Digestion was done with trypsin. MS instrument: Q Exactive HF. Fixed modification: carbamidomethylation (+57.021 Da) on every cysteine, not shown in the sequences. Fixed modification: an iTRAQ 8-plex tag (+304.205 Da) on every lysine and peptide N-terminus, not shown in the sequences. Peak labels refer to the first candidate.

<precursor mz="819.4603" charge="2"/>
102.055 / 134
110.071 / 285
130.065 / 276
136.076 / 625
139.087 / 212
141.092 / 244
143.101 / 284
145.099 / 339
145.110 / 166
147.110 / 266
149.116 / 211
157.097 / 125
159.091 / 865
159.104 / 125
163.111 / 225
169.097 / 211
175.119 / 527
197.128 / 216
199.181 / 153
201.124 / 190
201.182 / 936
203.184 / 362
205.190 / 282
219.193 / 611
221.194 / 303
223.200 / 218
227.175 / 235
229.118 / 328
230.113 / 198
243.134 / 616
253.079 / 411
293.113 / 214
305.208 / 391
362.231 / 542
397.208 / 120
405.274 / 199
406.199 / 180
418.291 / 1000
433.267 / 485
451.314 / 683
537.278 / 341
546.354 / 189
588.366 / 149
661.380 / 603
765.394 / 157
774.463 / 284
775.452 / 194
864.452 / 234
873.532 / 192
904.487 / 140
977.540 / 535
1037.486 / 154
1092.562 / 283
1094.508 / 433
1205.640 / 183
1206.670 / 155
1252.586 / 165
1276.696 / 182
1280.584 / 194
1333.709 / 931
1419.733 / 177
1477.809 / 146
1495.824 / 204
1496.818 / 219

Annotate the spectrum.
[(175.119, "y1"), (537.278, "y4"), (765.394, "y6"), (864.452, "y7"), (977.540, "y8"), (1092.562, "y9"), (1205.640, "y10"), (1276.696, "y11"), (362.231, "b1"), (433.267, "b2"), (546.354, "b3"), (661.380, "b4"), (774.463, "b5"), (873.532, "b6"), (405.274, "a2"), (102.055, "immonium E")]

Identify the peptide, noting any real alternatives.
GALDIVVENTFR
Confidence in the match: confident
Lower-ranked matches: none close

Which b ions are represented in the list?
b1, b2, b3, b4, b5 and b6.